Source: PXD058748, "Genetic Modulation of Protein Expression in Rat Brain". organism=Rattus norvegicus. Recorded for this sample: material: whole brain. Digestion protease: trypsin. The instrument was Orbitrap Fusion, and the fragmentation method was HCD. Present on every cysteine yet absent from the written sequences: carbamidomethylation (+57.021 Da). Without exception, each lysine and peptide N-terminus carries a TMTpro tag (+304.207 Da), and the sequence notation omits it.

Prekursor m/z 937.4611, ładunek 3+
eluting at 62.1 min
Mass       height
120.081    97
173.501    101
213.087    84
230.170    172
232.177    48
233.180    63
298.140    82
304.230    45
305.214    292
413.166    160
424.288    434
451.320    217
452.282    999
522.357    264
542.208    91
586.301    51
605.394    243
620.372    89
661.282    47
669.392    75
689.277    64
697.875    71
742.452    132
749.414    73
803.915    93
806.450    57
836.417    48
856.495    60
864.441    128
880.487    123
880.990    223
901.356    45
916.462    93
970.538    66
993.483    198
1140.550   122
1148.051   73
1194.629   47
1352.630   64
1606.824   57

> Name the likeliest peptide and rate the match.
FPAEDEFPDLSSHNNHM[Oxidation]AK (confident)

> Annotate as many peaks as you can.
452.28: b1, 424.29: a1, 305.21: cleaved tag, 522.36: y2, 605.39: y3-CH4SO, 451.32: y1, 993.48: b6, 413.17: PAED internal, 742.45: y4-CH4SO, 864.44: b5, 1140.55: b7, 120.08: Imm-F, 542.21: PAEDE internal, 620.37: b3, 213.09: PD internal, 298.14: PAE internal, 669.39: y3, 749.41: b4, 970.54: y6-CH4SO, 689.28: PAEDEF internal, 1352.63: b9, 856.50: y5-CH4SO, 1606.82: y12-CH4SO, 806.45: y4, 586.30: y7 2+, 1194.63: y8-CH4SO

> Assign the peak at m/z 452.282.
m/z 452.282: b1, the first residue (F), charge 1+.

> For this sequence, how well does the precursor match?
m/z calculated: 937.4615. Resulting error: -0.4 ppm.

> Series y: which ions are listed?
y1, y2, y3, y4 and y7.

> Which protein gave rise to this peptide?
Creatine kinase B-type (Ckb, P07335), residues 14 to 32.